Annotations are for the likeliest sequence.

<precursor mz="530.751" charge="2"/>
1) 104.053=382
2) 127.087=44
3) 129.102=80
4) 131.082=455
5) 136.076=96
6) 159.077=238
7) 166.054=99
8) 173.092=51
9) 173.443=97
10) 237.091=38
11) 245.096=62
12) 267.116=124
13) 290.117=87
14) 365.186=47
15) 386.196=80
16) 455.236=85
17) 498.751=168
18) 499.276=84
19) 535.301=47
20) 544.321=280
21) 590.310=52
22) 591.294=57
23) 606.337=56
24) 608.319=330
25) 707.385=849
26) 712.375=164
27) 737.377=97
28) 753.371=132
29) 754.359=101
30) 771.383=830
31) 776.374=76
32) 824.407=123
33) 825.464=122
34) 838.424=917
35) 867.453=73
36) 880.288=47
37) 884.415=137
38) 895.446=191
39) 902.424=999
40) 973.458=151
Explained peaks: 902.424 [y7], 838.424 [y7-CH4SO], 707.385 [y6-CH4SO], 771.383 [y6], 131.082 [a2], 104.053 [imm. M], 608.319 [y5], 544.321 [y5-CH4SO], 159.077 [b2], 895.446 [b8], 498.751 [p-CH4SO²⁺], 973.458 [y8], 884.415 [y7-H2O], 753.371 [y6-H2O], 824.407 [b7], 754.359 [y6-NH3], 166.054 [y1], 136.076 [imm. Y], 290.117 [b3], 386.196 [y6²⁺], 867.453 [a8], 591.294 [y5-NH3], 590.310 [y5-H2O], 173.092 [y2-CH4SO], 535.301 [YSRK internal], 365.186 [y3], 237.091 [y2]
Matches:
* SAMYSRKAM[Oxidation] (99%)
Modified residues: oxidation on M9
Chemical formula: C43H73N13O14S2
Matched intensity: 86%
Cleavages seen: 7 of 8
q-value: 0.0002
Source protein: Large ribosomal subunit protein eL6 (RPL6, Q02878)
Position in protein: 60-68
Protein's organism: Homo sapiens
Precursor neutral mass: 1059.487 Da

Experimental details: The sample material stems from Homo sapiens. There was no protease digestion in this experiment. MS instrument: Orbitrap Fusion.